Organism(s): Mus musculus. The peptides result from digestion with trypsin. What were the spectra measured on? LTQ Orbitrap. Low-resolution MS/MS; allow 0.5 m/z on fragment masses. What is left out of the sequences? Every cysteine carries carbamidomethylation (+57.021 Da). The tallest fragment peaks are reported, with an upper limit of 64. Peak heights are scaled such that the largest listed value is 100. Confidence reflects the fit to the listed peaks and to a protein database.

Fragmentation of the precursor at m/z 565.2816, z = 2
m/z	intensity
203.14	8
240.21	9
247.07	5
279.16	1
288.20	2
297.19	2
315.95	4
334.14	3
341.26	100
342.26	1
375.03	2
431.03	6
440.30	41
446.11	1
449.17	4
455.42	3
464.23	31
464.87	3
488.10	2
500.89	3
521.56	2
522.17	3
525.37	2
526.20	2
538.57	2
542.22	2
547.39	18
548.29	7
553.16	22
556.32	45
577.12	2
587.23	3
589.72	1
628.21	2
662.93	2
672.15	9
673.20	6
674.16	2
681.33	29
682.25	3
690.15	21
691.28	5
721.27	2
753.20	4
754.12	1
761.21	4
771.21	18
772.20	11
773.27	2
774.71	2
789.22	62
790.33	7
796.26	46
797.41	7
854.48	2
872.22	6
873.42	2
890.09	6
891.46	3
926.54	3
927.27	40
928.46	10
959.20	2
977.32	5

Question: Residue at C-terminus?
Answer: K (lysine).

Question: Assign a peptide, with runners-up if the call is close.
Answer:
1. SDMDQIVTSK[+6.0201] | 99%

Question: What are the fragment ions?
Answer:
mz,ion
341.26,y3 or y6++
789.22,b7
796.26,y7
556.32,precursor-H2O++
440.30,y4
927.27,y8
464.23,y8++
681.33,y6
553.16,y5
690.15,b6
771.21,b7-H2O
928.46,y8 iso1
672.15,b6-H2O
240.21,y2
203.14,b2
790.33,b7 iso1
797.41,y7 iso1
431.03,b4-H2O
890.09,b8
872.22,b8-H2O
977.32,b9
691.28,b6 iso1
449.17,b4
761.21,a7
315.95,b3-H2O
682.25,y6 iso1
334.14,b3

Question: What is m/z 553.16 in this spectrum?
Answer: Peak at m/z 553.16, assigned y5: the last 5 residues (IVTSK), charge 1+.

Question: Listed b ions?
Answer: b2, b3, b4, b6, b7, b8 and b9.